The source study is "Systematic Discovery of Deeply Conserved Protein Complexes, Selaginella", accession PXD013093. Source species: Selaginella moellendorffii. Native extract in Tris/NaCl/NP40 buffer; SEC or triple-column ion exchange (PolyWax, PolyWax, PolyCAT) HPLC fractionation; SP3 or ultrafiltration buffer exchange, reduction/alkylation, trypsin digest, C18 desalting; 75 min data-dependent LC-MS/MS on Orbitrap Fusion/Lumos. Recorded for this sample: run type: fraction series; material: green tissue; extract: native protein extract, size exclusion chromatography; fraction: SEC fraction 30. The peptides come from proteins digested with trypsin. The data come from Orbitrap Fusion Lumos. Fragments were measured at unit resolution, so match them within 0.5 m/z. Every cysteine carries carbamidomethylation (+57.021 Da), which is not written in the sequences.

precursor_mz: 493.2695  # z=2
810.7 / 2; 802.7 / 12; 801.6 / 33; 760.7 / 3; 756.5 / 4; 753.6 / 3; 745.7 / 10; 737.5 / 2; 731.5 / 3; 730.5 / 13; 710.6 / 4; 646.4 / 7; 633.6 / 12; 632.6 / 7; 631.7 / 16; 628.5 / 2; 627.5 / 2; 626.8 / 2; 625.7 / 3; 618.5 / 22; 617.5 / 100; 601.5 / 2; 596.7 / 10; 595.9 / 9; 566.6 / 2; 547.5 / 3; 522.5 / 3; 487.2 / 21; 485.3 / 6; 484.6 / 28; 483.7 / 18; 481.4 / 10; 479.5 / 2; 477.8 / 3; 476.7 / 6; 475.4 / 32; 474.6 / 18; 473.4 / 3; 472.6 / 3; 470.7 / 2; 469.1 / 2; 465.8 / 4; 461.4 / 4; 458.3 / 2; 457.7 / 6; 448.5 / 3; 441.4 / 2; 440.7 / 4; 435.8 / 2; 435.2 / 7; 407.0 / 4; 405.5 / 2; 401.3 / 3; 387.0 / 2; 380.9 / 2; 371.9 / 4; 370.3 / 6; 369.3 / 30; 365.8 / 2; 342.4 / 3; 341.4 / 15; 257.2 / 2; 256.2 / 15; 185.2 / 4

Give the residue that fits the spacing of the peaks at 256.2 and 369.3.
The gap amounts to 113.1; the matching residue is leucine or isoleucine (L/I) at residue mass 113.1.

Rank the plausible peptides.
LAALPDETR 98%

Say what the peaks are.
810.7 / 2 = ?; 802.7 / 12 = y7 isotope; 801.6 / 33 = y7; 760.7 / 3 = ?; 756.5 / 4 = ?; 753.6 / 3 = ?; 745.7 / 10 = ?; 737.5 / 2 = ?; 731.5 / 3 = y6 isotope; 730.5 / 13 = y6; 710.6 / 4 = b7; 646.4 / 7 = ?; 633.6 / 12 = ?; 632.6 / 7 = ?; 631.7 / 16 = ?; 628.5 / 2 = ?; 627.5 / 2 = ?; 626.8 / 2 = ?; 625.7 / 3 = ?; 618.5 / 22 = y5 isotope; 617.5 / 100 = y5; 601.5 / 2 = ?; 596.7 / 10 = ?; 595.9 / 9 = ?; 566.6 / 2 = ?; 547.5 / 3 = ?; 522.5 / 3 = ?; 487.2 / 21 = ?; 485.3 / 6 = ?; 484.6 / 28 = p-H2O++; 483.7 / 18 = ?; 481.4 / 10 = ?; 479.5 / 2 = ?; 477.8 / 3 = ?; 476.7 / 6 = ?; 475.4 / 32 = ?; 474.6 / 18 = ?; 473.4 / 3 = ?; 472.6 / 3 = ?; 470.7 / 2 = ?; 469.1 / 2 = ?; 465.8 / 4 = ?; 461.4 / 4 = ?; 458.3 / 2 = ?; 457.7 / 6 = ?; 448.5 / 3 = b5-H2O; 441.4 / 2 = ?; 440.7 / 4 = ?; 435.8 / 2 = ?; 435.2 / 7 = ?; 407.0 / 4 = ?; 405.5 / 2 = ?; 401.3 / 3 = ?; 387.0 / 2 = ?; 380.9 / 2 = ?; 371.9 / 4 = ?; 370.3 / 6 = b4 isotope; 369.3 / 30 = b4; 365.8 / 2 = ?; 342.4 / 3 = ?; 341.4 / 15 = a4; 257.2 / 2 = ?; 256.2 / 15 = b3; 185.2 / 4 = b2

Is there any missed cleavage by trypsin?
None present.